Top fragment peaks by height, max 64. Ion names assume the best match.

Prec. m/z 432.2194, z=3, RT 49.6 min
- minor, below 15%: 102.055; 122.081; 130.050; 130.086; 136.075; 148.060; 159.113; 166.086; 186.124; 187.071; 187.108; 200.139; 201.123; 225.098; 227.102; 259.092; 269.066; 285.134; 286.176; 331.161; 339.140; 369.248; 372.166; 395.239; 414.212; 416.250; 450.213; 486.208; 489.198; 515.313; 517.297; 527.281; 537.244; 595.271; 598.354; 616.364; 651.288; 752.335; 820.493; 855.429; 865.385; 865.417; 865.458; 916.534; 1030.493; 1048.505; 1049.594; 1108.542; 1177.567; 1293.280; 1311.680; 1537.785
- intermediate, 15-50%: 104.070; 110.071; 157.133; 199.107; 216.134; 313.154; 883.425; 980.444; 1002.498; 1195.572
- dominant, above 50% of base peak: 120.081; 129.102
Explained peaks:
y1 166.086
y2 313.154
y3 450.213
y4 537.244
y5 651.288
y6 752.335
y7 865.417
y8 980.444
y9 1108.542
y10 1195.572
b2 187.108
y10-18 1177.567
b8-18^2 414.212
a2 159.113
int SKD 331.161
int NSH 339.140
int SHF 372.166
int NSHF 486.208
imm. H 110.071
imm. F 120.081
Best match: VSKDLTNSHFF
Match confidence: very high
Other candidates: n/a
Monoisotopic mass: 1293.6354 Da; Precursor error: +0.8 ppm; Backbone bonds with an ion: 10 of 10; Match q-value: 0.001; From protein: Ribosomal RNA-processing protein 8 (RRP8, O43159); Residues: 415-425; Taxon: Homo sapiens; Observed mass: 1293.636 Da; Residues whose order the peaks leave open: none

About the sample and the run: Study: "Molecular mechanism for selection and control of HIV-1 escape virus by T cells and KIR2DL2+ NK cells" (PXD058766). The study covers Homo sapiens and Human immunodeficiency virus 1. Conditions of this sample: strain: CD4.221-C*12:02; material: B lymphoblastoid cells; treatment: HIV-1 NL4-3 infection; genotype: virus wild type; time: 3 days post infection; extract: HLA class I peptides (W6/32 immunoprecipitation); fraction: odd fraction pool. No digest: the peptides were measured without adding a protease. Acquisition instrument: Q Exactive HF.